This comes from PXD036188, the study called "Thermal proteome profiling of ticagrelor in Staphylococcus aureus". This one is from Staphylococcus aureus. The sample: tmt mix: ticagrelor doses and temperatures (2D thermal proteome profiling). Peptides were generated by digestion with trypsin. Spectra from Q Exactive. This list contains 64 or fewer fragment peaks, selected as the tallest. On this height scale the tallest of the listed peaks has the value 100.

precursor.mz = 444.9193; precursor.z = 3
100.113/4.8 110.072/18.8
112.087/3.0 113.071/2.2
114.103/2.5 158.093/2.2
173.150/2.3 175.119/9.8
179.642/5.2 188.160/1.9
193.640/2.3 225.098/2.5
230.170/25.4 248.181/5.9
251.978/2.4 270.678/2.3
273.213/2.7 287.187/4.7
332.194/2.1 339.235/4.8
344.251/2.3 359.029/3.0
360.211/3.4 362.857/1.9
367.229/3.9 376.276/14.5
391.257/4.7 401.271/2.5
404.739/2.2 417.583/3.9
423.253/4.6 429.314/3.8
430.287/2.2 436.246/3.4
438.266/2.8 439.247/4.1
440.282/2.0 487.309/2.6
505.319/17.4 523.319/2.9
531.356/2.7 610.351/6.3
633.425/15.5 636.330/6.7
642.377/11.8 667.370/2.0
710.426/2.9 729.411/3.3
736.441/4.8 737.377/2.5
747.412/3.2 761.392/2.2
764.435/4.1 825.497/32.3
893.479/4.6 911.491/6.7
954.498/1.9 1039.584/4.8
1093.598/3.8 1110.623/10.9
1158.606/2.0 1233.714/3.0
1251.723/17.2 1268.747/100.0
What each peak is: y(1) +K[+229.1629] 376.276; y(2) +E 505.319; y(3) +H 642.377; y(4) +S 729.411; b(1)++ +[+229.1629]-R 193.640; y(2)-H2O 487.309; b(2)-NH3 440.282; b(5)-CH4SO 764.435; b(6)-CH4SO 893.479; a(2) 429.314; precursor-NH3+++ 439.247; H immonium 110.072; R-NH3 immonium 112.087; tag ion 230.170
Call: [+229.1629]-RAM[+15.9949]SHEK[+229.1629] (prob. 99%)
Theoretical neutral mass: 1331.7385 Da